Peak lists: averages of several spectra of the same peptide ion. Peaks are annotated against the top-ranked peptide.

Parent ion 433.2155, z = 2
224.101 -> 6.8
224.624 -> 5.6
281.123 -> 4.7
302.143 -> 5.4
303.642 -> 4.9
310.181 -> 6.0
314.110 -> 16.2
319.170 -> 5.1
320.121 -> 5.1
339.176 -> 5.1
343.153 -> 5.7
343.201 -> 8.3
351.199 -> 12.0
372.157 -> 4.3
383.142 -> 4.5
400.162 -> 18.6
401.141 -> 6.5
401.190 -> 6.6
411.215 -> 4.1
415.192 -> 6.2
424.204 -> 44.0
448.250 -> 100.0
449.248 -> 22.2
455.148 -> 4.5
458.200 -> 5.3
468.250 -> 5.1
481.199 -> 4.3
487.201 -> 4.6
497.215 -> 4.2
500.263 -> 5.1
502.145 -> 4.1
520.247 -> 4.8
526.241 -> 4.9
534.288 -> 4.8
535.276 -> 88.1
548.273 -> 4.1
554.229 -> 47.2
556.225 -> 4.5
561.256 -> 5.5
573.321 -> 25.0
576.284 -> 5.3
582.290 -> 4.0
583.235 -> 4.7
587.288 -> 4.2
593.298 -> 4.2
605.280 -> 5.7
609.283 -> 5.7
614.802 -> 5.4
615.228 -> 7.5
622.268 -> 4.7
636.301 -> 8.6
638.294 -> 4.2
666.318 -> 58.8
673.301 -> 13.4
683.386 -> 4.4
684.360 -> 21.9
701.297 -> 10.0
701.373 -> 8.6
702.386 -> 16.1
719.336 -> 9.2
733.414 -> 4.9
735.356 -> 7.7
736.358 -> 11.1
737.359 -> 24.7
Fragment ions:
ion	m/z
y4++	224.624
int. PGF	302.143
b3-NH3+	314.110
y3+	351.199
b4-H2O+	400.162
b4-NH3+	401.141
prec-H2O++	424.204
y4+	448.250
y4+ isotope	449.248
b5-H2O+	497.215
y5+	535.276
b6-H2O+	554.229
y6+	666.318
b7-H2O+	701.297
y7+	737.359
Putative IDs:
* QAMSPGFK | 99%
Modifications: none
Formula: C38H60N10O11S
Intensity explained: 59%

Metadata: This sample is of Zea mays origin. Fragmentation technique: CID.